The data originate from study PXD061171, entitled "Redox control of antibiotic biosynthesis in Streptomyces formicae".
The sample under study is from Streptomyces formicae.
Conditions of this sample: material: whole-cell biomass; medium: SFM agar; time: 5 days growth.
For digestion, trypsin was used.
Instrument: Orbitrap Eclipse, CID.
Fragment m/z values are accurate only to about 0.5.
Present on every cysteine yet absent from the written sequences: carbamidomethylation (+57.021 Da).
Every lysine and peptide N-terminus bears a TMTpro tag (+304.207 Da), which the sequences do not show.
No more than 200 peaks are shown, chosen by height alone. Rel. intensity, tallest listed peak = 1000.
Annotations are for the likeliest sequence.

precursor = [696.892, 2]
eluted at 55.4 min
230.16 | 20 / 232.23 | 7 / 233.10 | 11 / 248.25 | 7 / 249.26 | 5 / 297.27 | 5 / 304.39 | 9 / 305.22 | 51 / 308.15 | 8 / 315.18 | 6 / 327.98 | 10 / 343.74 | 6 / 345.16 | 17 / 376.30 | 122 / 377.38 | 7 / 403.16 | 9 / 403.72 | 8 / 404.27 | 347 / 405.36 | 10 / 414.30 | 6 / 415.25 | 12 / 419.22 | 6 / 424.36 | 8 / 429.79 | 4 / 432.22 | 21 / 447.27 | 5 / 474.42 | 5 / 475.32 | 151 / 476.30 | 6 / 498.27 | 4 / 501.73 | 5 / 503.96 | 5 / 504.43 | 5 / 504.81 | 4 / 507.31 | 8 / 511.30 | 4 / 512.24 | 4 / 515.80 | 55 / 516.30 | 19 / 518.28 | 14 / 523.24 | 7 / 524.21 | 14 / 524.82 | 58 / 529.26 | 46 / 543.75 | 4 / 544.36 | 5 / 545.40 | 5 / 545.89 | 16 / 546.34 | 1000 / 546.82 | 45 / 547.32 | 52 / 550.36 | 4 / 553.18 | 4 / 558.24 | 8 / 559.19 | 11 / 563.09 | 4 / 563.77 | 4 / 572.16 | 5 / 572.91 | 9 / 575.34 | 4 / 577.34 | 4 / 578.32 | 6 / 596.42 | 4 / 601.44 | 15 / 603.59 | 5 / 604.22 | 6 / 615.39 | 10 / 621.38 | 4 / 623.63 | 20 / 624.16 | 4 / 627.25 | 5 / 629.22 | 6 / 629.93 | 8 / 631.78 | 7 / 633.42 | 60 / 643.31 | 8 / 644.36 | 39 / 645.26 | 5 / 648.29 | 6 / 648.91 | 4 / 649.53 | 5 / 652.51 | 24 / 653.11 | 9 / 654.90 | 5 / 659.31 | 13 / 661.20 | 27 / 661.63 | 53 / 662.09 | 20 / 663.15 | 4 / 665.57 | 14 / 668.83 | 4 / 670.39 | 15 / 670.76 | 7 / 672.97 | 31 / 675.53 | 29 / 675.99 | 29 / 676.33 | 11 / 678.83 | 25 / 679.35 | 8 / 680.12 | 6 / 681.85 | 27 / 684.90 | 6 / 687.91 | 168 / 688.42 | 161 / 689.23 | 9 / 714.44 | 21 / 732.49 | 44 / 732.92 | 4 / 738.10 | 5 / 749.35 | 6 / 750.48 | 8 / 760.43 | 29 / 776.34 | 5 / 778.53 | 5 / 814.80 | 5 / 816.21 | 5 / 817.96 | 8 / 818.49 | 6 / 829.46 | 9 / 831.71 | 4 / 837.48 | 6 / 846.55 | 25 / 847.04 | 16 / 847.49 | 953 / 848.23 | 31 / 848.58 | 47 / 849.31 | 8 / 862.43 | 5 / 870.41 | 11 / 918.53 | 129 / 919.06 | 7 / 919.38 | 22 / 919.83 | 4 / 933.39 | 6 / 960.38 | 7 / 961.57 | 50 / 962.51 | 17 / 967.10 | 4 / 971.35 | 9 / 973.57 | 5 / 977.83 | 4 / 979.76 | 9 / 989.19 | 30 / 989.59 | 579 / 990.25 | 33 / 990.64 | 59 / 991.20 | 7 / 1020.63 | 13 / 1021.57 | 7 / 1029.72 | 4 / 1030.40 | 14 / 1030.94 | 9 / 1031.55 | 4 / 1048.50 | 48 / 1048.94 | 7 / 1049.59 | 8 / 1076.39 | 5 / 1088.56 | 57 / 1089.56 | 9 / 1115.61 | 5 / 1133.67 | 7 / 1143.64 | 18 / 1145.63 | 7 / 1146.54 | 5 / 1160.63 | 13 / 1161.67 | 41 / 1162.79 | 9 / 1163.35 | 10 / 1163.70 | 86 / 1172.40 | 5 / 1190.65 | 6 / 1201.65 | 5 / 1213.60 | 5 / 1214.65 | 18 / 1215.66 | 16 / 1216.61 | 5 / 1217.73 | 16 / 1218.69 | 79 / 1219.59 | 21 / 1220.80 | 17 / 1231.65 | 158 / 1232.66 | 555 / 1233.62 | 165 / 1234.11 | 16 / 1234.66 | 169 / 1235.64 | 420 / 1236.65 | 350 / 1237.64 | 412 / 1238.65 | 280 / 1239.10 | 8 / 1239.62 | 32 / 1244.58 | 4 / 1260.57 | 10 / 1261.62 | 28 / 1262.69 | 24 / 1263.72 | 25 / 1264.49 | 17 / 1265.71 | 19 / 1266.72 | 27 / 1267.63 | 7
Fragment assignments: y4 (432.22), y7 (760.43), y8 (847.49), y9 (918.53), y10 (989.59), b1 (404.27), b2 (475.32), b4 (633.42), b5 (732.49), b7 (961.57), b8 (1048.50), b9 (1161.67), b10 (1218.69), y5-NH3 (529.26), y6-NH3 (644.36), b5-H2O (714.44), a1 (376.30), y5 or b3 (546.34), precursor-H2O 2+ (687.91), b1 13C (405.36), b2 13C (476.30), y6-NH3 13C (645.26), b7 13C (962.51), b9 13C (1162.79), b10 13C (1219.59)
Top candidate: VAASVDNSLGR
ID confidence: near certain
Theoretical neutral mass: 1391.7693 Da
Matched intensity: 45%
Bonds covered: 9 of 10
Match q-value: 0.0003
Protein's organism: Streptomyces formicae
Observed mass: 1391.769 Da